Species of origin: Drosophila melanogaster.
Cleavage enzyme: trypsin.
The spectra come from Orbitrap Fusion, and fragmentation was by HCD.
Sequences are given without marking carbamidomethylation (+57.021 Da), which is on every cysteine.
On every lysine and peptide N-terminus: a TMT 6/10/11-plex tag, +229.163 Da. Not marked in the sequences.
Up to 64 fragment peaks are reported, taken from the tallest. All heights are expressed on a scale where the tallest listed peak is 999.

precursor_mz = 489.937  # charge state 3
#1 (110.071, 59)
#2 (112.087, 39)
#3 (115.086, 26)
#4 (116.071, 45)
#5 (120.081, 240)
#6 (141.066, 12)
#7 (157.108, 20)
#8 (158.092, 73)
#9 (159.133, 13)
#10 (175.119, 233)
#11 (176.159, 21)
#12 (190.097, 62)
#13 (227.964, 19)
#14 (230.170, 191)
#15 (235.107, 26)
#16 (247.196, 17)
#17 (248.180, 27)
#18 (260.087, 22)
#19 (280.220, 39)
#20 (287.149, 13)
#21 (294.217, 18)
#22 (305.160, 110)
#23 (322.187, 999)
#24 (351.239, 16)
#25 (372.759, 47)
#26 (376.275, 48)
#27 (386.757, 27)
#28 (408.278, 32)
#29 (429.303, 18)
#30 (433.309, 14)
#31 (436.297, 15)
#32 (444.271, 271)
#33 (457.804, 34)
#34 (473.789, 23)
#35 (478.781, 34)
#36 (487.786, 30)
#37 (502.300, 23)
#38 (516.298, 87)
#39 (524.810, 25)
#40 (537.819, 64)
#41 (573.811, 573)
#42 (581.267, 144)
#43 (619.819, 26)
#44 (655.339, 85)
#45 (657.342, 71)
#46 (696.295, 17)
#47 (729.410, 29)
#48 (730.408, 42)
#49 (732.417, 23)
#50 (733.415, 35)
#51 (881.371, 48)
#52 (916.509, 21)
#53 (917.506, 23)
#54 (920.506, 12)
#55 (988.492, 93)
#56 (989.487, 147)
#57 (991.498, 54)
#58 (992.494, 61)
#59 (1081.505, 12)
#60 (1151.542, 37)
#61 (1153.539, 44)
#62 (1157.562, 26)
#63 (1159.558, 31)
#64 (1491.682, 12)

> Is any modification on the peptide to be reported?
Nope.

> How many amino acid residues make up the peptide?
Its length is 10 residues.

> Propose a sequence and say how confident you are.
KGGADSGDFR (very strong)

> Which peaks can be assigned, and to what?
112.087 (imm(R-17)), 120.081 (imm(F)), 157.108 (y(1)-18), 158.092 (y(1)-17), 175.119 (y(1)), 230.170 (whole tag), 260.087 (int DSG), 294.217 (b(1)^2), 305.160 (y(2)-17), 322.187 (y(2)), 351.239 (b(3)^2), 386.757 (b(4)^2), 444.271 (b(5)^2), 478.781 (b(6)-18^2), 487.786 (b(6)^2), 516.298 (b(7)^2), 573.811 (b(8)^2), 581.267 (y(5)), 696.295 (y(6)), 881.371 (y(9))

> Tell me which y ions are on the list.
y1, y2, y5, y6 and y9.

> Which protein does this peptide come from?
DnaJ-like-2, isoform A (Droj2, Q9VFV9), residues 74 to 83.